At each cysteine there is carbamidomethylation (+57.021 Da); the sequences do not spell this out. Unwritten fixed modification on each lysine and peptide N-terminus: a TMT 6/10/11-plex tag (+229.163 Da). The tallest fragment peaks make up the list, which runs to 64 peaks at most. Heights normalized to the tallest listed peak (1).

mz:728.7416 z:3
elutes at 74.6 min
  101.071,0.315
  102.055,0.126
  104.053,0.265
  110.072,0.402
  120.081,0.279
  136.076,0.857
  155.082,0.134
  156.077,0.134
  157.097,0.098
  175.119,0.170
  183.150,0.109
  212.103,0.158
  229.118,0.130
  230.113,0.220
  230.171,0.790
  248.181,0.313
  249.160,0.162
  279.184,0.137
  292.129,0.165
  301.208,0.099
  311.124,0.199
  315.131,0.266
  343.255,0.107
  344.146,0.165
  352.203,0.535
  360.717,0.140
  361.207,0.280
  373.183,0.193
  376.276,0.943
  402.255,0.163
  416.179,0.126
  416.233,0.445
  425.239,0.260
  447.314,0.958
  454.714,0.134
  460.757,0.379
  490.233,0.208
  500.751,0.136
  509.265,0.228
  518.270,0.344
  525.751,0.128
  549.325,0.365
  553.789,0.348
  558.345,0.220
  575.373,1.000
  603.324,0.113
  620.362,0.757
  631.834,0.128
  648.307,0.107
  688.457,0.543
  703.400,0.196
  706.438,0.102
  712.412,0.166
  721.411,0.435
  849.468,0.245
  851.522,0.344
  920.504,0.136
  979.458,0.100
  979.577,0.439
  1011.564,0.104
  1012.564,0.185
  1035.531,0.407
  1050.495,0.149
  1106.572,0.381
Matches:
1. ATFATQAN[Deamidated]AVGAYIQAK - 99%
Chemical formula: C93[13C]8H160N22[15N]2O29
Monoisotopic mass: 2183.1992 Da
Mass error: +1.7 ppm
Protein: Actinin alpha 4 (ACTN4, A0A669F440)
Position in protein: 640-656
Observed mass: 2183.203 Da
Order taken from the database: G11-A12
Interpreted peaks:
  101.071,0.315 = imm Q
  102.055,0.126 = none
  104.053,0.265 = none
  110.072,0.402 = none
  120.081,0.279 = imm F
  136.076,0.857 = imm Y
  155.082,0.134 = none
  156.077,0.134 = none
  157.097,0.098 = internal VG
  175.119,0.170 = none
  183.150,0.109 = none
  212.103,0.158 = internal TQ-H2O
  229.118,0.130 = none
  230.113,0.220 = internal TQ
  230.171,0.790 = whole tag
  248.181,0.313 = none
  249.160,0.162 = none
  279.184,0.137 = none
  292.129,0.165 = internal GAY
  301.208,0.099 = b1
  311.124,0.199 = none
  315.131,0.266 = internal QAN[Deamidated]
  343.255,0.107 = none
  344.146,0.165 = none
  352.203,0.535 = none
  360.717,0.140 = none
  361.207,0.280 = none
  373.183,0.193 = none
  376.276,0.943 = y1
  402.255,0.163 = b2
  416.179,0.126 = internal TQAN[Deamidated]
  416.233,0.445 = none
  425.239,0.260 = none
  447.314,0.958 = y2
  454.714,0.134 = none
  460.757,0.379 = none
  490.233,0.208 = none
  500.751,0.136 = none
  509.265,0.228 = none
  518.270,0.344 = none
  525.751,0.128 = none
  549.325,0.365 = b3
  553.789,0.348 = none
  558.345,0.220 = y3-NH3
  575.373,1.000 = y3
  603.324,0.113 = none
  620.362,0.757 = b4
  631.834,0.128 = none
  648.307,0.107 = none
  688.457,0.543 = y4
  703.400,0.196 = b5-H2O
  706.438,0.102 = none
  712.412,0.166 = none
  721.411,0.435 = b5
  849.468,0.245 = b6
  851.522,0.344 = y5
  920.504,0.136 = b7
  979.458,0.100 = none
  979.577,0.439 = y7
  1011.564,0.104 = none
  1012.564,0.185 = none
  1035.531,0.407 = b8
  1050.495,0.149 = none
  1106.572,0.381 = b9

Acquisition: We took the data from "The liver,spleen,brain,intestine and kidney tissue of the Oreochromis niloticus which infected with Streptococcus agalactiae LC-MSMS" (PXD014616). The analysed material came from Oreochromis niloticus niloticus. Experimental condition: fraction: 5. The peptides come from proteins digested with trypsin. Instrument: Q Exactive; fragmentation: HCD.